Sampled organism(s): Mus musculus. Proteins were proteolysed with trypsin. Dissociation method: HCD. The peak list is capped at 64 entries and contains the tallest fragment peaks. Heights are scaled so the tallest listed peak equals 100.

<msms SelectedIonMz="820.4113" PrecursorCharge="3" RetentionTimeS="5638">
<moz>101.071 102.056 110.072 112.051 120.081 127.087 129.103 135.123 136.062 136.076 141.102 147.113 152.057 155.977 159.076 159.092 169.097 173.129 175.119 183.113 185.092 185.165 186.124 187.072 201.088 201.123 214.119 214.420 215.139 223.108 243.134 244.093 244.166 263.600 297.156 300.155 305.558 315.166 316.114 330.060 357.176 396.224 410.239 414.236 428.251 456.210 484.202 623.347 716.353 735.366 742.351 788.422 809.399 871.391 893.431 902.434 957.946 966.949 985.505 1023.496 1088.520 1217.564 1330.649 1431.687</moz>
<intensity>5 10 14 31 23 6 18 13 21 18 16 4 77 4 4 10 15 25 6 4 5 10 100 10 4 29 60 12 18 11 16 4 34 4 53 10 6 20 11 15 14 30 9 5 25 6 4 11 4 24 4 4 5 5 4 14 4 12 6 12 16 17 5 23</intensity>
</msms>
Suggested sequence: NVTVIEGESVTLECHISGYPSPK
Posterior probability: 0.99
Other contenders: none found
Mods: none | Elemental formula: C107H171N27O37S | Calculated monoisotopic mass: 2458.2050 Da | Protein match: Titin (Ttn, A2ASS6) | Position in protein: 954-976 | Species: Mus musculus | Precursor neutral mass: 2458.212 Da
Matched peaks:
| m/z | ion |
|---|---|
| 102.056 | Imm-E |
| 110.072 | Imm-H |
| 129.103 | y_1-H2O |
| 136.076 | Imm-Y |
| 147.113 | y_1 |
| 159.076 | internal-EG-CO |
| 173.129 | internal-VT-CO |
| 183.113 | internal-VT-H2O |
| 185.092 | internal-PS |
| 186.124 | a_2 |
| 187.072 | internal-EG |
| 201.123 | internal-VT |
| 214.119 | b_2 |
| 215.139 | internal-TL |
| 243.134 | internal-IE |
| 244.166 | y_2 |
| 297.156 | b_3-H2O |
| 300.155 | internal-IEG |
| 315.166 | b_3 |
| 316.114 | internal-EGE |
| 396.224 | b_4-H2O |
| 410.239 | y_4-H2O |
| 414.236 | b_4 |
| 428.251 | y_4 |
| 716.353 | y_13++ |
| 735.366 | y_7 |
| 809.399 | y_15++ |
| 893.431 | y_17-H2O++ |
| 902.434 | y_17++ |
| 957.946 | y_18-H2O++ |
| 966.949 | y_18++ |
| 985.505 | y_9 |
| 1023.496 | y_19++ |
| 1088.520 | y_10 |
| 1217.564 | y_11 |
| 1330.649 | y_12 |
| 1431.687 | y_13 |